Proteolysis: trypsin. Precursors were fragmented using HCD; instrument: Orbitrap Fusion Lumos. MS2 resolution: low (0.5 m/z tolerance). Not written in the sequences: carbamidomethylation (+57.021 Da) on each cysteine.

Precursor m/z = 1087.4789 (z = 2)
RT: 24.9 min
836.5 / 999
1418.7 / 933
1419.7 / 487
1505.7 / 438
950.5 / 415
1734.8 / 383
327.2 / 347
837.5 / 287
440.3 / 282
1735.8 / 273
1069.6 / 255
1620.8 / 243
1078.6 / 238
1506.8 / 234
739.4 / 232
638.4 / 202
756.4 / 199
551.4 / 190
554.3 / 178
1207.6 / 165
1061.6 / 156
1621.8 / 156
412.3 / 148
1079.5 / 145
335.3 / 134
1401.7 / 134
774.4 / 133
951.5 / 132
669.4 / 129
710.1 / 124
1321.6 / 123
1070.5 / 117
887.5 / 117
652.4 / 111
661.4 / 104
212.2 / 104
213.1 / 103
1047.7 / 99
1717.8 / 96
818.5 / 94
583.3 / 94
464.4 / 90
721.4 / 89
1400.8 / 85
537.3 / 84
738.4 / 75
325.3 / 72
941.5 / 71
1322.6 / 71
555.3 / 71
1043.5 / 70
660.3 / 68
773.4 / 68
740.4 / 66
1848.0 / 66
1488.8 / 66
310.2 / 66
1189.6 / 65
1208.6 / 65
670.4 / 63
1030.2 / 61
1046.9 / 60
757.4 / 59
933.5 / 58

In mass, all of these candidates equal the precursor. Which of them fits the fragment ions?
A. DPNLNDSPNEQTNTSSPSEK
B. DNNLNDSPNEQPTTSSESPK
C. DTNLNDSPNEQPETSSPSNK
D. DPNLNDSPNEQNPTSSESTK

Option D: DPNLNDSPNEQNPTSSESTK. Ion types: b and y; matched: 18 for A, 9 for B, 2 for C and 24 for D.

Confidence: 99%
Identified fragments: b2 at 213.1, b3-17 at 310.2, b3 at 327.2, y3 at 335.3, a4 at 412.3, b4 at 440.3, y4 at 464.4, b5-17 at 537.3, y5 at 551.4, b5 at 554.3, b5 iso1 at 555.3, y6 at 638.4, b6-17 at 652.4, y12^2+ at 661.4, b6 at 669.4, b6 iso1 at 670.4, y13^2+ at 710.1, y7-18 at 721.4, b7-18 at 738.4, y7 or b7-17 at 739.4, b7 at 756.4, b7 iso1 at 757.4, y8-18 at 818.5, y8 at 836.5, y8 iso1 at 837.5, y9-17 at 933.5, y9 at 950.5, y9 iso1 at 951.5, y19^2+ at 1030.2, y10-17 at 1061.6, y11-18 at 1189.6, y11 at 1207.6, y11 iso1 at 1208.6, y12 at 1321.6, y12 iso1 at 1322.6, y13-18 at 1400.8, y13-17 at 1401.7, y13 at 1418.7, y13 iso1 at 1419.7, y14-17 at 1488.8, y14 at 1505.7, y14 iso1 at 1506.8, y15 at 1620.8, y15 iso1 at 1621.8, y16-17 at 1717.8, y16 at 1734.8, y16 iso1 at 1735.8, y17 at 1848.0